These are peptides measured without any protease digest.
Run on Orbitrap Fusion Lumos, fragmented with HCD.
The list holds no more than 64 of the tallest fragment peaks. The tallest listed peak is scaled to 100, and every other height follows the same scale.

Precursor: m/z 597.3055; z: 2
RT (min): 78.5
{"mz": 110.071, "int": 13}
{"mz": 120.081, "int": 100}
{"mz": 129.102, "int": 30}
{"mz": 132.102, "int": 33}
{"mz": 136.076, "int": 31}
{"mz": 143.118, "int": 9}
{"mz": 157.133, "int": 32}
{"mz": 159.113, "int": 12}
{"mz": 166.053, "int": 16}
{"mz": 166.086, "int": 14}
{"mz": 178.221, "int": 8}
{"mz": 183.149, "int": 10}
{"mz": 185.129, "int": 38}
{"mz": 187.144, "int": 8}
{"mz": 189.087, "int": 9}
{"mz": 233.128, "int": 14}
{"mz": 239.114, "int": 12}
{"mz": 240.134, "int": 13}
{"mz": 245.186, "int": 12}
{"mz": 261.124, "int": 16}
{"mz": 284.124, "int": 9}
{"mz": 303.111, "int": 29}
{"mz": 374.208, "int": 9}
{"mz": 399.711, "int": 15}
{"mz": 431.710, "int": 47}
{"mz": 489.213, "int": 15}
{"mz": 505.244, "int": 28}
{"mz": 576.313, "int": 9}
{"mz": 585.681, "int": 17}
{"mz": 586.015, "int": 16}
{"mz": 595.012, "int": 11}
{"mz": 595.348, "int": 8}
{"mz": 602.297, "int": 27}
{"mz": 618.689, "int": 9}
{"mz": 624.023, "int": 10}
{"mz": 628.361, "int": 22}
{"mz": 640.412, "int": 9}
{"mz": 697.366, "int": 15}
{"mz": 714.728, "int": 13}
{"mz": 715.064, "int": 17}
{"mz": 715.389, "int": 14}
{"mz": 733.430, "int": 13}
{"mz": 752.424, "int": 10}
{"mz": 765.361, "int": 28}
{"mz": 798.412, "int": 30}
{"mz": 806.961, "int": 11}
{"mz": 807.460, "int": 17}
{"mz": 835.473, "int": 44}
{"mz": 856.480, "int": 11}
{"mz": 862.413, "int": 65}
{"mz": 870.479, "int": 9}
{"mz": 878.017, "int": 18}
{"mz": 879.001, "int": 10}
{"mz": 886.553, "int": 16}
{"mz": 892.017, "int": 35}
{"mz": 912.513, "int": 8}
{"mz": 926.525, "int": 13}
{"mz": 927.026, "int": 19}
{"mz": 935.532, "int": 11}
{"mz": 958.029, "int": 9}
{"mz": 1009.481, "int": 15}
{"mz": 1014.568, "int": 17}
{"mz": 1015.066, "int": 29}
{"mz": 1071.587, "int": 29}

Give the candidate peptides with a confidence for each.
ALFPYLSVHM[Oxidation]
Match confidence: 99%

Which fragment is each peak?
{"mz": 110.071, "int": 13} imm. H
{"mz": 120.081, "int": 100} imm. F
{"mz": 129.102, "int": 30} unknown
{"mz": 132.102, "int": 33} unknown
{"mz": 136.076, "int": 31} imm. Y
{"mz": 143.118, "int": 9} unknown
{"mz": 157.133, "int": 32} a2
{"mz": 159.113, "int": 12} unknown
{"mz": 166.053, "int": 16} y1
{"mz": 166.086, "int": 14} unknown
{"mz": 178.221, "int": 8} unknown
{"mz": 183.149, "int": 10} unknown
{"mz": 185.129, "int": 38} b2
{"mz": 187.144, "int": 8} unknown
{"mz": 189.087, "int": 9} unknown
{"mz": 233.128, "int": 14} unknown
{"mz": 239.114, "int": 12} y2-CH4SO
{"mz": 240.134, "int": 13} unknown
{"mz": 245.186, "int": 12} unknown
{"mz": 261.124, "int": 16} unknown
{"mz": 284.124, "int": 9} unknown
{"mz": 303.111, "int": 29} y2
{"mz": 374.208, "int": 9} internal-PYL
{"mz": 399.711, "int": 15} y7-CH4SO++
{"mz": 431.710, "int": 47} y7++
{"mz": 489.213, "int": 15} y4
{"mz": 505.244, "int": 28} y8++
{"mz": 576.313, "int": 9} unknown
{"mz": 585.681, "int": 17} unknown
{"mz": 586.015, "int": 16} unknown
{"mz": 595.012, "int": 11} unknown
{"mz": 595.348, "int": 8} unknown
{"mz": 602.297, "int": 27} y5
{"mz": 618.689, "int": 9} unknown
{"mz": 624.023, "int": 10} unknown
{"mz": 628.361, "int": 22} unknown
{"mz": 640.412, "int": 9} unknown
{"mz": 697.366, "int": 15} internal-PYLSVH
{"mz": 714.728, "int": 13} unknown
{"mz": 715.064, "int": 17} unknown
{"mz": 715.389, "int": 14} unknown
{"mz": 733.430, "int": 13} unknown
{"mz": 752.424, "int": 10} unknown
{"mz": 765.361, "int": 28} y6
{"mz": 798.412, "int": 30} y7-CH4SO
{"mz": 806.961, "int": 11} unknown
{"mz": 807.460, "int": 17} unknown
{"mz": 835.473, "int": 44} unknown
{"mz": 856.480, "int": 11} unknown
{"mz": 862.413, "int": 65} y7
{"mz": 870.479, "int": 9} unknown
{"mz": 878.017, "int": 18} unknown
{"mz": 879.001, "int": 10} unknown
{"mz": 886.553, "int": 16} unknown
{"mz": 892.017, "int": 35} unknown
{"mz": 912.513, "int": 8} unknown
{"mz": 926.525, "int": 13} unknown
{"mz": 927.026, "int": 19} unknown
{"mz": 935.532, "int": 11} unknown
{"mz": 958.029, "int": 9} unknown
{"mz": 1009.481, "int": 15} y8
{"mz": 1014.568, "int": 17} unknown
{"mz": 1015.066, "int": 29} unknown
{"mz": 1071.587, "int": 29} unknown

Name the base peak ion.
m/z 120.081 corresponds to imm. F, i.e. the immonium ion of phenylalanine.

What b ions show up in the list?
b2.